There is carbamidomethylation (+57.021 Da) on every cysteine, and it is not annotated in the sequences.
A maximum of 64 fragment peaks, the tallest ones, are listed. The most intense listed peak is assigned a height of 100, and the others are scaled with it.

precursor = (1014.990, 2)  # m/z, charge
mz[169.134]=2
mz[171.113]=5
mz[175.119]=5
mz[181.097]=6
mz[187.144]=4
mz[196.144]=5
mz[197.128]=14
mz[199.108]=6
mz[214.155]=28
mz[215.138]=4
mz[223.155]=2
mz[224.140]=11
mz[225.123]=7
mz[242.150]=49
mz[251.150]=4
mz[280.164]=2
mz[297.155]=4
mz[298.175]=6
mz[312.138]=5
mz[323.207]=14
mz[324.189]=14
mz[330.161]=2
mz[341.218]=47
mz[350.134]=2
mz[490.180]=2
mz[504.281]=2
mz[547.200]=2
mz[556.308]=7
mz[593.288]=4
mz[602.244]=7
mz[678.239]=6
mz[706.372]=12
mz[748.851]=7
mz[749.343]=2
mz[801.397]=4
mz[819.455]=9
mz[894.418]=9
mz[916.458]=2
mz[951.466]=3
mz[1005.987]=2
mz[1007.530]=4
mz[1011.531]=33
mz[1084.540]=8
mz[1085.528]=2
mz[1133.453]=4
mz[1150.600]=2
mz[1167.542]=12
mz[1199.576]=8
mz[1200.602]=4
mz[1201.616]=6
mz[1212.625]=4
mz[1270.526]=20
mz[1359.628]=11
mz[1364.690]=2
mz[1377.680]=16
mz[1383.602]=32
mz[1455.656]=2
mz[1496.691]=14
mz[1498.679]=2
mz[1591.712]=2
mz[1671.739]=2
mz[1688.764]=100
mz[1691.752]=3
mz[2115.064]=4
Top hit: QLVPTMCGMPLNMHLISS (confidence 90%)
Mods: only the fixed ones
Formula: C86H145N23O25S4
Bond coverage: 7 of 17
Source protein: Vitellogenin (NEMVEDRAFT_v1g205229, A7S177)
Position in protein: 909-926
Peaks accounted for:
mz[169.134]=2 [internal-VP-CO]
mz[171.113]=5 [internal-PT-CO]
mz[175.119]=5 [?]
mz[181.097]=6 [internal-PT-H2O]
mz[187.144]=4 [?]
mz[196.144]=5 [?]
mz[197.128]=14 [internal-VP]
mz[199.108]=6 [internal-PT]
mz[214.155]=28 [a2]
mz[215.138]=4 [?]
mz[223.155]=2 [internal-HL-CO]
mz[224.140]=11 [b2-H2O]
mz[225.123]=7 [b2-NH3]
mz[242.150]=49 [b2]
mz[251.150]=4 [internal-HL]
mz[280.164]=2 [internal-VPT-H2O]
mz[297.155]=4 [?]
mz[298.175]=6 [internal-VPT]
mz[312.138]=5 [?]
mz[323.207]=14 [b3-H2O]
mz[324.189]=14 [b3-NH3]
mz[330.161]=2 [?]
mz[341.218]=47 [b3]
mz[350.134]=2 [?]
mz[490.180]=2 [internal-PTMC]
mz[504.281]=2 [?]
mz[547.200]=2 [internal-PTMCG]
mz[556.308]=7 [y5]
mz[593.288]=4 [internal-PLNMH]
mz[602.244]=7 [?]
mz[678.239]=6 [internal-PTMCGM]
mz[706.372]=12 [internal-PLNMHL]
mz[748.851]=7 [?]
mz[749.343]=2 [?]
mz[801.397]=4 [y7]
mz[819.455]=9 [?]
mz[894.418]=9 [y16(2+)]
mz[916.458]=2 [?]
mz[951.466]=3 [?]
mz[1005.987]=2 [prec-H2O(2+)]
mz[1007.530]=4 [?]
mz[1011.531]=33 [y9]
mz[1084.540]=8 [?]
mz[1085.528]=2 [?]
mz[1133.453]=4 [?]
mz[1150.600]=2 [?]
mz[1167.542]=12 [?]
mz[1199.576]=8 [?]
mz[1200.602]=4 [?]
mz[1201.616]=6 [?]
mz[1212.625]=4 [?]
mz[1270.526]=20 [?]
mz[1359.628]=11 [y12]
mz[1364.690]=2 [?]
mz[1377.680]=16 [?]
mz[1383.602]=32 [?]
mz[1455.656]=2 [b13-H2O]
mz[1496.691]=14 [?]
mz[1498.679]=2 [?]
mz[1591.712]=2 [y14]
mz[1671.739]=2 [y15-NH3]
mz[1688.764]=100 [y15]
mz[1691.752]=3 [?]
mz[2115.064]=4 [?]

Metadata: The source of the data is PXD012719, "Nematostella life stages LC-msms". Origin (species): Nematostella vectensis. Digestion protease: trypsin. The data come from Q Exactive. Peaks come from MaxQuant's processed lists, in which most multiply charged fragments are given as 1+.